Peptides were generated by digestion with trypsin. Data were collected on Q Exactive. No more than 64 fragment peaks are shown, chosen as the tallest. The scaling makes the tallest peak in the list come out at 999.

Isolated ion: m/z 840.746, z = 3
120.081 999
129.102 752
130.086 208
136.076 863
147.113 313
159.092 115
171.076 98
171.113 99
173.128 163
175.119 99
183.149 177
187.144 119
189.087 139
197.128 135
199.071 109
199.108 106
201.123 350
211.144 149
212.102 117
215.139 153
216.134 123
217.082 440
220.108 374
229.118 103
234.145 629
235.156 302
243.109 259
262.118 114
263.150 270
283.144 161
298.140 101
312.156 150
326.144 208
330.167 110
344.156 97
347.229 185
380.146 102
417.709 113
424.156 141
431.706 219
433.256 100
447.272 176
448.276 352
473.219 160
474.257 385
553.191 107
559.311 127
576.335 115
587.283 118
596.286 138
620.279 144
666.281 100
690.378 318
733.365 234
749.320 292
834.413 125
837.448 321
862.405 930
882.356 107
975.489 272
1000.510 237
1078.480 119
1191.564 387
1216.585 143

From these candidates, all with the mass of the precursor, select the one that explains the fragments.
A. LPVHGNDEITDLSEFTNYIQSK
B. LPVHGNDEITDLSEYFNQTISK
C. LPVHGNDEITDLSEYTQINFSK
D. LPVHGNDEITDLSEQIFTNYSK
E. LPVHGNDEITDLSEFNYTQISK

Choice B (LPVHGNDEITDLSEYFNQTISK). Match counts for b and y ions: 13 for A, 17 for B, 13 for C, 13 for D and 15 for E.

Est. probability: 99%
Peak annotations:
- 120.081: immonium F
- 129.102: y1-H2O
- 130.086: y1-NH3
- 136.076: immonium Y
- 147.113: y1
- 173.128: int LS-CO
- 183.149: a2
- 187.144: int IT-CO
- 189.087: int TD-CO
- 197.128: int PV
- 199.071: int TD-H2O
- 201.123: int LS
- 211.144: b2
- 215.139: int IT
- 216.134: y2-H2O
- 217.082: int TD
- 229.118: int DL
- 234.145: y2
- 243.109: int NQ
- 262.118: int FN
- 312.156: int ITD-H2O
- 326.144: int NQT-H2O
- 330.167: int ITD
- 344.156: int NQT
- 347.229: y3
- 380.146: int SEY
- 424.156: int HGND
- 431.706: b8²⁺
- 447.272: b4
- 448.276: y4
- 559.311: y5-NH3
- 576.335: y5
- 587.283: b11-H2O²⁺
- 596.286: b11²⁺
- 620.279: int PVHGND
- 690.378: y6
- 733.365: b7
- 834.413: a8
- 837.448: y7
- 862.405: b8
- 975.489: b9
- 1000.510: y8
- 1191.564: b11
- 1216.585: y10